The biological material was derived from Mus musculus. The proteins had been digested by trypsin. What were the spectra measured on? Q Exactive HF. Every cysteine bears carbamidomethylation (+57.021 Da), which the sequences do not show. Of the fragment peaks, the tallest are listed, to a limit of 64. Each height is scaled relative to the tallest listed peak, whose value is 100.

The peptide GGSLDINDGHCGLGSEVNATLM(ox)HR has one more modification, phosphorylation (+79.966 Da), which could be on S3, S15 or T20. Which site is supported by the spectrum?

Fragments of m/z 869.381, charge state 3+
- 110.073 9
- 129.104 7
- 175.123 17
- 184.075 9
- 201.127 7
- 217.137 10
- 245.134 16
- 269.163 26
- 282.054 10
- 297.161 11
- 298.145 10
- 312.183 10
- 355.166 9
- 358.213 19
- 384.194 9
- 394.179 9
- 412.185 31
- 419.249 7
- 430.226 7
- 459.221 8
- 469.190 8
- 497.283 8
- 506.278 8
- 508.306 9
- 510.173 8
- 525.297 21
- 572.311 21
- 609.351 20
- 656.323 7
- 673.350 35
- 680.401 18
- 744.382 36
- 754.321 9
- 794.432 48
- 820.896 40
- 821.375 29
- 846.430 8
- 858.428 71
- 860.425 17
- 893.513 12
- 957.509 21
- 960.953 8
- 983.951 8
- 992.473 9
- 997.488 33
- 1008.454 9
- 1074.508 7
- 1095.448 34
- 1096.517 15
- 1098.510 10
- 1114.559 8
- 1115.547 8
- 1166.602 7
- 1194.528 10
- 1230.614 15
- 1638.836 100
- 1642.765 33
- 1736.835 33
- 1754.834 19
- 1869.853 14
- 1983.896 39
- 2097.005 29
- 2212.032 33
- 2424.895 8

It sits on S3: GGS(ph)LDINDGHCGLGSEVNATLM(ox)HR. Take y18 at 1983.896, y19 at 2097.005 and y20 at 2212.032: this evidence fits S3 and not S15. S3, not T20, is consistent with y6 at 744.382, y7 at 858.428 and y18 at 1983.896.

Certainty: near certain, 99%
Ion assignments:
y1: 175.123
y2: 312.183
y3: 459.221
y4: 572.311
y5: 673.350
y6: 744.382
y7: 858.428
y8: 957.509
y11: 1230.614
y16: 1754.834
y17: 1869.853
y18: 1983.896
y18++: 992.473
y19: 2097.005
y20: 2212.032
b3: 282.054
b5: 510.173
y4-CH4SO: 508.306
y5-NH3: 656.323
y8-CH4SO: 893.513
y11-CH4SO: 1166.602
y16-H2O: 1736.835
y18-NH3++: 983.951
b3-H3PO4: 184.075
b4-H3PO4: 297.161
b5-H3PO4: 412.185
immonium H: 110.073